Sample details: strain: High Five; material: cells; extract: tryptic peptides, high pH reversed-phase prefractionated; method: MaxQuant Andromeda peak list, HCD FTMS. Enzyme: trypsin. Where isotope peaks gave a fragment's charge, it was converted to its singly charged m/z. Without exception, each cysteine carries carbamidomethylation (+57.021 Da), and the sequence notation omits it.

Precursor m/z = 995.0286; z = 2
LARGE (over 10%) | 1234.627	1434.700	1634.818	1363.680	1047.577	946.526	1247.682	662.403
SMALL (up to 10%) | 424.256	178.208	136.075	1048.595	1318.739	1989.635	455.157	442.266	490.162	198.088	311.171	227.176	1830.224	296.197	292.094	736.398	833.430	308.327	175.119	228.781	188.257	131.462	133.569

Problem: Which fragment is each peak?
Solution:
- 175.119: y1 +R
- 662.403: y5
- 1234.627: y10
- 1363.680: y11 +E
- 1434.700: y12 +A
- 1634.818: y14 +SI
- 227.176: b2 +LL
- 442.266: b4 +QS
- 424.256: b4-H2O

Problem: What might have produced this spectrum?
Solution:
#1 LLQSIAEPCSLDFLNLR - very high

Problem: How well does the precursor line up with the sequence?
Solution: Calculated m/z 995.0273 implies an error of +1.3 ppm.

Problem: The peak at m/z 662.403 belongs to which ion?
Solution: The peak at m/z 662.403 comes from y5, that is, the last 5 residues (FLNLR), charge 1+.

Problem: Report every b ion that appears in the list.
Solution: b2 and b4.

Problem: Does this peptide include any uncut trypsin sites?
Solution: Missed sites: 0.